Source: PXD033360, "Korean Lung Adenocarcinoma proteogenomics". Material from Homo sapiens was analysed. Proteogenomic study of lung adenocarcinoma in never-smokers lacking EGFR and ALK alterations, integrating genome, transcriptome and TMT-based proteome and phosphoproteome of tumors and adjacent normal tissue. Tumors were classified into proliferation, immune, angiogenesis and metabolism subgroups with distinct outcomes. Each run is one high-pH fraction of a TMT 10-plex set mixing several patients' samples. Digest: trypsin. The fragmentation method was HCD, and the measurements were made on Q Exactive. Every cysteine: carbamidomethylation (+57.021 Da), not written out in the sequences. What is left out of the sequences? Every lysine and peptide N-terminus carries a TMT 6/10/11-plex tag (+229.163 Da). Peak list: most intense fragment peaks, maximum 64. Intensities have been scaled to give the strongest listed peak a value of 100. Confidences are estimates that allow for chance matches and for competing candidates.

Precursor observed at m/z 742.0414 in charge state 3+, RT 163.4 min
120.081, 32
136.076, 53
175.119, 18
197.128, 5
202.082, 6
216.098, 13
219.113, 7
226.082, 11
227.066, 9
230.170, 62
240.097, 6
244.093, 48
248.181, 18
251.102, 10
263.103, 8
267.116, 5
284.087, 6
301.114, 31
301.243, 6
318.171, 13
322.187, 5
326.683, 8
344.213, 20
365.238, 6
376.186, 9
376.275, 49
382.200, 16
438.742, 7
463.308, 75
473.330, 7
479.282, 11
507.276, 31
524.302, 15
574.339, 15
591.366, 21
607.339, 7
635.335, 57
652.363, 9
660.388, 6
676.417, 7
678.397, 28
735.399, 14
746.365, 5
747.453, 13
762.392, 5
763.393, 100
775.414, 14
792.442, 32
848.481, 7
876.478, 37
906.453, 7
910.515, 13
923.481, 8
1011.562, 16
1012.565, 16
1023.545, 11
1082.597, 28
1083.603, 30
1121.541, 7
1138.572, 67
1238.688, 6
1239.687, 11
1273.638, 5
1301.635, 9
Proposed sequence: NYQQLFDYMNSQSK
Match probability: 0.99
Mods: only the fixed ones; Error: -0.6 ppm; Backbone bonds with an ion: 13 of 13; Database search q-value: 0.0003; Taxon: Homo sapiens; Stretches of unproven order: none
Labelled peaks:
120.081, 32 immonium F
136.076, 53 immonium Y
175.119, 18 ?
197.128, 5 ?
202.082, 6 NS internal
216.098, 13 SQ internal
219.113, 7 ?
226.082, 11 ?
227.066, 9 ?
230.170, 62 tag ion
240.097, 6 ?
244.093, 48 ?
248.181, 18 ?
251.102, 10 ?
263.103, 8 FD internal
267.116, 5 ?
284.087, 6 ?
301.114, 31 ?
301.243, 6 ?
318.171, 13 ?
322.187, 5 ?
326.683, 8 ?
344.213, 20 b1
365.238, 6 ?
376.186, 9 LFD internal
376.275, 49 y1
382.200, 16 ?
438.742, 7 ?
463.308, 75 y2
473.330, 7 ?
479.282, 11 a2
507.276, 31 b2
524.302, 15 ?
574.339, 15 y3-NH3
591.366, 21 y3
607.339, 7 a3
635.335, 57 b3
652.363, 9 ?
660.388, 6 y4-H2O
676.417, 7 ?
678.397, 28 y4
735.399, 14 a4
746.365, 5 b4-NH3
747.453, 13 ?
762.392, 5 ?
763.393, 100 b4
775.414, 14 y5-NH3
792.442, 32 y5
848.481, 7 a5
876.478, 37 b5
906.453, 7 y6-NH3
910.515, 13 ?
923.481, 8 y6
1011.562, 16 ?
1012.565, 16 ?
1023.545, 11 b6
1082.597, 28 ?
1083.603, 30 ?
1121.541, 7 b7-NH3
1138.572, 67 b7
1238.688, 6 ?
1239.687, 11 ?
1273.638, 5 a8
1301.635, 9 b8